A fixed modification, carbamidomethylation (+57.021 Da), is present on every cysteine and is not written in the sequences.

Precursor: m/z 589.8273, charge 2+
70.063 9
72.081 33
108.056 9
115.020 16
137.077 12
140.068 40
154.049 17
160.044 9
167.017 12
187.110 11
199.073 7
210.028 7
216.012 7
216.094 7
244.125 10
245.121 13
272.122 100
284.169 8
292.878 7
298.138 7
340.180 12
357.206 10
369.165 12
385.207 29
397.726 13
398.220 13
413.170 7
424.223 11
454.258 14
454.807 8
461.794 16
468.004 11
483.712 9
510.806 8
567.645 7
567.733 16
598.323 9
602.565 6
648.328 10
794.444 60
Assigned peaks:
m/z 284.169: y2
m/z 598.323: y6
m/z 397.726: y8++
m/z 272.122: b3
m/z 385.207: b4
m/z 794.444: b9
m/z 244.125: a3
m/z 70.063: imm(P)
m/z 72.081: imm(V)
Top candidate: GDVLPVGGVTHK
Assignment confidence: 90%
Explained intensity: 44%
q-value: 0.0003
Measured neutral mass: 1177.640 Da

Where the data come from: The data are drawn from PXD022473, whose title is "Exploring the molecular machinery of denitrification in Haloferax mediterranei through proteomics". The specimen is from Haloferax mediterranei ATCC 33500. Experimental condition: strain: R-4 (ATCC 33500); material: membrane fraction (detergent micelles); genotype: wild type; treatment: anaerobic with 50 mM nitrate (denitrifying); time: 6 days anaerobic incubation; medium: 20% salt water with 0.5% yeast extract; extract: Triton X-100 solubilised membrane proteins; method: reversed-phase peptide LC, positive ESI QTOF, Auto MS/MS. Cleavage enzyme: trypsin. Precursors were fragmented using CID.